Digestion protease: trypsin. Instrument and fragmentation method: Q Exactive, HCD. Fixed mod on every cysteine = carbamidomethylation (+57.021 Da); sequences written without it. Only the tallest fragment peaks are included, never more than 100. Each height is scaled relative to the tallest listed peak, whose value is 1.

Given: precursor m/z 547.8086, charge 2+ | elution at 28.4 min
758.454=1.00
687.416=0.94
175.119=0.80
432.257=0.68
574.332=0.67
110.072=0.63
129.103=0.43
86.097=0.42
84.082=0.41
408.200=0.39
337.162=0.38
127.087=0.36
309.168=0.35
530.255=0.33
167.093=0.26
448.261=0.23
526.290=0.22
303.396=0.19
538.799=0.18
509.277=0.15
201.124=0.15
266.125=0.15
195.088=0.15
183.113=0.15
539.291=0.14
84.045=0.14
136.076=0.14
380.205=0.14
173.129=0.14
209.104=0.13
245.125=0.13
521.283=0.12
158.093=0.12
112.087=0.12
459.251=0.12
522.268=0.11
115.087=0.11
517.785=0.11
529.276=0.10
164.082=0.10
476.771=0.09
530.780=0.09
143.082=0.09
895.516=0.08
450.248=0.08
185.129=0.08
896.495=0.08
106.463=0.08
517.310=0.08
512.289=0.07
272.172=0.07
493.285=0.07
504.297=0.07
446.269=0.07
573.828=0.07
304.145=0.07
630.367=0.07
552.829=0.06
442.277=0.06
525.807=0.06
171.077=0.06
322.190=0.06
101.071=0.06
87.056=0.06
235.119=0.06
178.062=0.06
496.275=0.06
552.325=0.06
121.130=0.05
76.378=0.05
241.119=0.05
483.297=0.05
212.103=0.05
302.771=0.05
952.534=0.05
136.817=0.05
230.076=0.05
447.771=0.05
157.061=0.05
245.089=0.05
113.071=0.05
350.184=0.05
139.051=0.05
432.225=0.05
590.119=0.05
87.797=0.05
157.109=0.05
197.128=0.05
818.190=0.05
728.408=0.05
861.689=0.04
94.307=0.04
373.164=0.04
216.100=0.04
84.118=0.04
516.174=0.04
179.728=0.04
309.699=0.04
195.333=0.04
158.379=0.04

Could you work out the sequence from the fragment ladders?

The precursor ion (m/z 547.8086, charge 2+) has a neutral mass of 1093.603 Da.

y series, C-terminal end first, starting from the mass of water plus a proton (19.018):
y1 175.119: +156.101 = R
y ion 446.269: +271.150 = a gap that this step does not resolve
y ion 517.310: +71.041 = A
y ion 574.332: +57.022 = G
y ion 687.416: +113.084 = L/I
y ion 758.454: +71.038 = A
y ion 895.516: +137.062 = H
y ion 952.534: +57.018 = G
Remaining mass between the last y ion and MH+: 142.08 = tentatively A + A

b-ion series, N-terminus onward, starting at 1.007 (a proton):
b2 143.082: +142.075 = tentatively A + A
b4 337.162: +194.080 = a mass that would fit G + H
b5 408.200: +71.038 = A
b6 521.283: +113.083 = L/I

From these steps alone: (142.075 Da)GHALGA(271.150 Da)R. L stands for leucine or isoleucine, which have the same mass.

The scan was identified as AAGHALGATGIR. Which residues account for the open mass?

142.075 Da is AA, whose residues add up to 142.074.
271.150 Da is TGI, whose residues add up to 271.153.
Whole peptide: calculated 1093.599 Da, measured 1093.603.

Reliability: secure
Assigned peaks: 758.454 is y8 | 687.416 is y7 | 175.119 is y1 | 574.332 is y6 | 110.072 is Imm-H | 86.097 is Imm-L/I | 408.200 is b5 | 337.162 is b4 | 309.168 is a4 | 167.093 is int(GH-CO) | 448.261 is y9²⁺ | 538.799 is prec-H2O²⁺ | 266.125 is int(AGH) | 195.088 is int(GH) | 539.291 is prec-NH3²⁺ | 380.205 is a5 | 209.104 is int(HA) | 521.283 is b6 | 158.093 is y1-NH3 | 112.087 is Imm-R-NH3 | 115.087 is a2 | 476.771 is y10²⁺ | 143.082 is b2 | 895.516 is y9 | 185.129 is int(AL) | 517.310 is y5 | 512.289 is y11²⁺ | 446.269 is y4 | 322.190 is int(HAL) | 952.534 is y10 | 157.109 is y1-H2O